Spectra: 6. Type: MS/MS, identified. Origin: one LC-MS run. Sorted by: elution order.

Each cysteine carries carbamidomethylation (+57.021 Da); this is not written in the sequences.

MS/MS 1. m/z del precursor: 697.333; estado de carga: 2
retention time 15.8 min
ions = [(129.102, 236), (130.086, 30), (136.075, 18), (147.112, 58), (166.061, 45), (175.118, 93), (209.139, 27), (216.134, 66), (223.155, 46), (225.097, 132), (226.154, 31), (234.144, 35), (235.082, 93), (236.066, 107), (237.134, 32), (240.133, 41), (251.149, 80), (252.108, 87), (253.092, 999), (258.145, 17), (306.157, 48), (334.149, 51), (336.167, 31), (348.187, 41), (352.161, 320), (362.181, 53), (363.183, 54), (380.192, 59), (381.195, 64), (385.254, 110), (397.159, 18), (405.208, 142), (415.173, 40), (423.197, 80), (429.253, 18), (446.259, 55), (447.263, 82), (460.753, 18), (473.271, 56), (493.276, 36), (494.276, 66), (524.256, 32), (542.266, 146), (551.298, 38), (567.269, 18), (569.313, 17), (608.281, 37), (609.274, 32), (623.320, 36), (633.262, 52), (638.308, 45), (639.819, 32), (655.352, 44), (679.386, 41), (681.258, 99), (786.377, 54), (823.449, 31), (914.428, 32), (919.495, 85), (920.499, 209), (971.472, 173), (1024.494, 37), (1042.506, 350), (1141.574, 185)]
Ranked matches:
1. N(deam)HVAGQMLHGGGSK [almost certain]
Protein's organism: Mus musculus | Residues the ladder does not order: G5-Q6
Assigned peaks: y(1)-H2O (129.102), y(1)-NH3 (130.086), y(1) (147.112), internal HV-CO (209.139), y(2)-H2O (216.134), internal LH-CO (223.155), a(2) (225.097), y(2) (234.144), b(2)-H2O (235.082), b(2)-NH3 (236.066), internal HV (237.134), internal LH (251.149), internal HGG (252.108), b(2) (253.092), b(3)-H2O (334.149), y(4) (348.187), b(3) (352.161), y(5) (405.208), b(4) (423.197), y(6)-H2O (524.256), y(6) (542.266), b(6) (608.281), y(13)++ (639.819), y(7) (655.352), y(10) (971.472), y(11)-H2O (1024.494), y(11) (1042.506), y(12) (1141.574)

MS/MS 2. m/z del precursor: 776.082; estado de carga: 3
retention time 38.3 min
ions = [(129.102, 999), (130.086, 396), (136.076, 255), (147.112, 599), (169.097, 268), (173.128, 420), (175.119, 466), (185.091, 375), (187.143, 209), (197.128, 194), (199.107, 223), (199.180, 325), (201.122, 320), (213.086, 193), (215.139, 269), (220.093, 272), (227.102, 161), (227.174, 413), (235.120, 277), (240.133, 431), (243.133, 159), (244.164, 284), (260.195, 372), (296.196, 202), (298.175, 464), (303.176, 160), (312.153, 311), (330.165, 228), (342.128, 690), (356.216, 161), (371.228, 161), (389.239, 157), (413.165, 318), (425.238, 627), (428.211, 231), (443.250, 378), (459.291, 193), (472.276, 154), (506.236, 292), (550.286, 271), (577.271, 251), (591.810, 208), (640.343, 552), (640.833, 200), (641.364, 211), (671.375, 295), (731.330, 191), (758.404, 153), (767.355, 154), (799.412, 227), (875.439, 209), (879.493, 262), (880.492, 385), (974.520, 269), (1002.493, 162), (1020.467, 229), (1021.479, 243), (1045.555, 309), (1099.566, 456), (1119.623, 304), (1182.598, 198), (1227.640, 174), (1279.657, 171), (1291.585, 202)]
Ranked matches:
1. LTTLPEKEITTPTETPN(deam)SKPK [highly likely]
Protein's organism: Mus musculus | Residues the ladder does not order: L1-T2, T3-T11, T13-T15, P16-N17, S18-K19
Assigned peaks: y(1)-H2O (129.102), y(1)-NH3 (130.086), y(1) (147.112), a(2) (187.143), b(2)-H2O (197.128), b(2) (215.139), y(2) (244.164), b(3)-H2O (298.175), internal KEI (371.228), internal PN(deam)SK (428.211), y(4) (459.291), internal KEIT (472.276), y(10)++ (550.286), y(11)-H2O++ (591.810), y(6) (671.375), y(9) (1002.493), y(10) (1099.566), y(11)-H2O (1182.598)

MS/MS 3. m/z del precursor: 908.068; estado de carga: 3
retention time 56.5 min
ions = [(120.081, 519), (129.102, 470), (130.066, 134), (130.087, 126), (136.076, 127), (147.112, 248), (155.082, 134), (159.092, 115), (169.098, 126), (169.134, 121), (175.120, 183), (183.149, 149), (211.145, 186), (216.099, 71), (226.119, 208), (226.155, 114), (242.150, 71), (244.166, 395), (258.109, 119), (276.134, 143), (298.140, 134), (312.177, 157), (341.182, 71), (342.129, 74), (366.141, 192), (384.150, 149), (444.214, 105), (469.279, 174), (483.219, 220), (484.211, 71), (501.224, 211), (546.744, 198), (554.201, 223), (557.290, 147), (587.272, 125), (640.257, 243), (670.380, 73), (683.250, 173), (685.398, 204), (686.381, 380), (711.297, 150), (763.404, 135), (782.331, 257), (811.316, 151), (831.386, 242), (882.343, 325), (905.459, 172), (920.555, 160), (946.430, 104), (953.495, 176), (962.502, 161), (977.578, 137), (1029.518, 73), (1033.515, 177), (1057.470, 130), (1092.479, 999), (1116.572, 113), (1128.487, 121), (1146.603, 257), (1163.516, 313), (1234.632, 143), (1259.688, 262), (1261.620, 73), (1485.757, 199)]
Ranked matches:
1. EAGGSVPGGSPEDAAFQAPLAQESCCK with an M+2 precursor [highly likely]
Protein's organism: Mus musculus | Residues the ladder does not order: E1-G3, G4-V6, P7-Q17, P19-L20, S24-C26
Assigned peaks: imm(F) (120.081), y(1)-H2O (129.102), y(1)-NH3 (130.087), y(1) (147.112), b(3) (258.109), internal GSVP (341.182), y(5)++ (342.129), b(5)-H2O (384.150), b(6)-H2O (483.219), b(6) (501.224), y(9)++ (546.744), y(4) (554.201), y(5) (683.250), y(6) (811.316), y(7) (882.343), y(9) (1092.479), y(10) (1163.516)

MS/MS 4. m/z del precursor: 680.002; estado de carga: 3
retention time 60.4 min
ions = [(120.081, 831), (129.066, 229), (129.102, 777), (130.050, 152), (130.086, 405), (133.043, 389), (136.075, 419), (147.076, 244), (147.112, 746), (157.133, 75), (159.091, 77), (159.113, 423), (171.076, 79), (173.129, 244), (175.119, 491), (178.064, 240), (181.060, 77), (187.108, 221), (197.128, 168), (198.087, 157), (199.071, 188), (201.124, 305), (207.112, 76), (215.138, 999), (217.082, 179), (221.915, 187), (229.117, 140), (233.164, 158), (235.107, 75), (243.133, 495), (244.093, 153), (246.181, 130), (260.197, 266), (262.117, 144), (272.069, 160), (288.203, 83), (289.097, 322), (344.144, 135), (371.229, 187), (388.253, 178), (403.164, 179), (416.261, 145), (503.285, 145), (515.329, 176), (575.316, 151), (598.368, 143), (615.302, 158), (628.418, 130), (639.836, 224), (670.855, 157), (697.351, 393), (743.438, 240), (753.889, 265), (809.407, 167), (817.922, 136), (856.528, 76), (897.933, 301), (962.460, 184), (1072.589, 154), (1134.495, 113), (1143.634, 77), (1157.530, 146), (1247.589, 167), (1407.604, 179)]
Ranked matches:
1. LECQLDEYRVEVDQLK with an M+1 precursor [almost certain]
Protein's organism: Mus musculus | Residues the ladder does not order: Y8-V12
Assigned peaks: y(1)-H2O (129.102), y(1)-NH3 (130.086), imm(C(cam)) (133.043), imm(Y) (136.075), y(1) (147.112), a(2) (215.138), b(2) (243.133), y(2) (260.197), internal EVD (344.144), y(3)-NH3 (371.229), y(3) (388.253), b(3) (403.164), y(4) (503.285), y(9)++ (575.316), y(10)++ (639.836), y(11)++ (697.351), y(12)++ (753.889), y(13)-NH3++ (809.407), y(13)++ (817.922), y(14)++ (897.933), y(15)++ (962.460)

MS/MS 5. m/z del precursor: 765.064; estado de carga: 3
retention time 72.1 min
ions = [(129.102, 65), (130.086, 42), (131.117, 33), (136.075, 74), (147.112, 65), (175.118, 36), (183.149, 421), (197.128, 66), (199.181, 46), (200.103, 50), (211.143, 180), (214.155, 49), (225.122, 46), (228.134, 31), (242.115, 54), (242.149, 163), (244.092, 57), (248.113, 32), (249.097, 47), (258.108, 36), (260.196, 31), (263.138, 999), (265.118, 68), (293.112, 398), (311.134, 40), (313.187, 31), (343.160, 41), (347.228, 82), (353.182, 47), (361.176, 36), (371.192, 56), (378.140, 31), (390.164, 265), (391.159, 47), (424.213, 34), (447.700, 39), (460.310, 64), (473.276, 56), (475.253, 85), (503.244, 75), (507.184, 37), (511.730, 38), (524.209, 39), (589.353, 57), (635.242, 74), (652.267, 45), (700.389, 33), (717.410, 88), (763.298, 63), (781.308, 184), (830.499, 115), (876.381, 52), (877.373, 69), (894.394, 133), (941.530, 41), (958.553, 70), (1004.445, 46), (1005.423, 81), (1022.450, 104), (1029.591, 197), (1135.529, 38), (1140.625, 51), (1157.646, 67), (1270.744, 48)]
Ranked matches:
1. QHEEQELQLQAQLQELSLK with an M+1 precursor [almost certain]
Protein's organism: Mus musculus | Residues the ladder does not order: Q1-E4
Assigned peaks: y(1)-H2O (129.102), y(1)-NH3 (130.086), y(1) (147.112), b(2)-H2O (248.113), b(2)-NH3 (249.097), y(2) (260.196), internal LQA (313.187), y(3) (347.228), internal QEL-H2O (353.182), internal QEL (371.192), b(3)-NH3 (378.140), b(6)++ (391.159), b(7)++ (447.700), y(4) (460.310), b(4)-NH3 (507.184), b(8)++ (511.730), b(4) (524.209), y(5) (589.353), b(5)-NH3 (635.242), b(5) (652.267), y(6)-NH3 (700.389), y(6) (717.410), b(6)-H2O (763.298), b(6) (781.308), y(7) (830.499), b(7)-H2O (876.381), b(7)-NH3 (877.373), b(7) (894.394), y(8)-NH3 (941.530), y(8) (958.553), b(8)-H2O (1004.445), b(8)-NH3 (1005.423), b(8) (1022.450), y(9) (1029.591), b(9) (1135.529), y(10)-NH3 (1140.625), y(10) (1157.646), y(11) (1270.744)

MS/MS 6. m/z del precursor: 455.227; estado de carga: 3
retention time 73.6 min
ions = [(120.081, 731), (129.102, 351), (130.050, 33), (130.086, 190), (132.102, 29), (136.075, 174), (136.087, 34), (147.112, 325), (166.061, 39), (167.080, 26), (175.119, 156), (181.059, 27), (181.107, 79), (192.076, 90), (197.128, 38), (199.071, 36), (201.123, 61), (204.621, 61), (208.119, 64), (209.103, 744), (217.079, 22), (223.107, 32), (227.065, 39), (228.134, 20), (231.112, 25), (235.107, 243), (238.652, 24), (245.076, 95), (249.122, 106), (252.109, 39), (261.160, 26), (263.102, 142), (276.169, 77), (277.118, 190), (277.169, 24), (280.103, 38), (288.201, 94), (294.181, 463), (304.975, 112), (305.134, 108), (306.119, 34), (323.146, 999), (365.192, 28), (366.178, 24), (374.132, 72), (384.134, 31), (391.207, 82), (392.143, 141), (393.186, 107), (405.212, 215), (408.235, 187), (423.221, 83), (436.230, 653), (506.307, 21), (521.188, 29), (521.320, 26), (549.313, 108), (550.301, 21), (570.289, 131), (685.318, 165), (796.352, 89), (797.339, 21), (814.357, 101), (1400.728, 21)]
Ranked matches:
1. AHNLLEDFEFK with an M+1 precursor [almost certain]
Protein's organism: Mus musculus | Residues the ladder does not order: A1-H2
Assigned peaks: imm(F) (120.081), y(1)-H2O (129.102), y(1)-NH3 (130.086), y(1) (147.112), a(2) (181.107), b(2) (209.103), internal ED-H2O (227.065), internal NL (228.134), internal DF-CO (235.107), internal ED (245.076), internal FE-CO (249.122), internal HN (252.109), internal DF (263.102), y(2)-H2O (276.169), internal FE (277.118), y(2) (294.181), b(3)-H2O (305.134), b(3)-NH3 (306.119), b(3) (323.146), internal HNL (365.192), internal EDF-H2O (374.132), internal EDF (392.143), y(3)-H2O (405.212), a(4) (408.235), y(3) (423.221), b(4) (436.230), internal EDFE (521.188), a(5) (521.320), b(5) (549.313), y(4) (570.289), y(5) (685.318), y(6)-H2O (796.352), y(6)-NH3 (797.339), y(6) (814.357)

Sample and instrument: Sampled organism(s): Mus musculus. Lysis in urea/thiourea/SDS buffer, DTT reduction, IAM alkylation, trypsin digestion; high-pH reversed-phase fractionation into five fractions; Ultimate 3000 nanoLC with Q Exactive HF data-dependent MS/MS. Experimental condition: material: male germ cells; time: round spermatids; fraction: fraction 1. Proteins were subjected to digestion with trypsin. MS instrument: Q Exactive HF | fragmentation: HCD.